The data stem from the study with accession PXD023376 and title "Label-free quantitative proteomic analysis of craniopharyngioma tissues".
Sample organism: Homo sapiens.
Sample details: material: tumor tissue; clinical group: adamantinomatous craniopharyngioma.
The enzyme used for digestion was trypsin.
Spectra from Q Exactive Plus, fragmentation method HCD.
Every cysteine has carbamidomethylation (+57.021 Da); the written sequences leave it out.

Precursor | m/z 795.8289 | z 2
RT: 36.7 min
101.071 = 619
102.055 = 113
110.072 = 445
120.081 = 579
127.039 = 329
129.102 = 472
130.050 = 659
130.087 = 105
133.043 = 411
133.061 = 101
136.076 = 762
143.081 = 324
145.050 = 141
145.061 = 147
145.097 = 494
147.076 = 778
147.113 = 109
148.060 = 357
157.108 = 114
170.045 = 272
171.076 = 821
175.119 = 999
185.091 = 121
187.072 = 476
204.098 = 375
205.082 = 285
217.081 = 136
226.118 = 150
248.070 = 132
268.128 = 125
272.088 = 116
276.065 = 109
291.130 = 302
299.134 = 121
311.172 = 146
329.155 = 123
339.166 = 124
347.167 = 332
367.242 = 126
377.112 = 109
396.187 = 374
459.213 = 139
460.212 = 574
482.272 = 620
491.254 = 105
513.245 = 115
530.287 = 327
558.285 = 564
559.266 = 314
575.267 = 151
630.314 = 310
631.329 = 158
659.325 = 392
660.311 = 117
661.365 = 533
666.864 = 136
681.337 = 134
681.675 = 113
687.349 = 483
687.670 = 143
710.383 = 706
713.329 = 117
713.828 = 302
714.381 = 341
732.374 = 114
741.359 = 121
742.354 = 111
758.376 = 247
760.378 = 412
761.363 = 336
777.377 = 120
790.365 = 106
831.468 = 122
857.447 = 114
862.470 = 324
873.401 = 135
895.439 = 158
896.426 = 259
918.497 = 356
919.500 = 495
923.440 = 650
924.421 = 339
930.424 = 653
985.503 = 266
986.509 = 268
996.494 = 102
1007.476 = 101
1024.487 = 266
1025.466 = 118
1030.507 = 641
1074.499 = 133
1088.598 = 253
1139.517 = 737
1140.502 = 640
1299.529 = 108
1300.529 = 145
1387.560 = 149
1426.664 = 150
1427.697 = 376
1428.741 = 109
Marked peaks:
  147.08 y1
  204.10 y2
  291.13 y3
  329.16 b3
  559.27 b5
  660.31 b6
  761.36 b7
  924.42 b8
  1025.47 b9
  513.25 b9++
  1140.50 b10
  1300.53 b11
  1387.56 b12
  130.05 y1-NH3
  187.07 y2-NH3
  1007.48 b9-H2O
  896.43 a8
  101.07 imm. Q
  133.04 imm. C(cam)
  136.08 imm. Y
Shortlist:
* RGN(deam)MVTTYTDCSGQ - 60%
Measured neutral mass: 1589.643 Da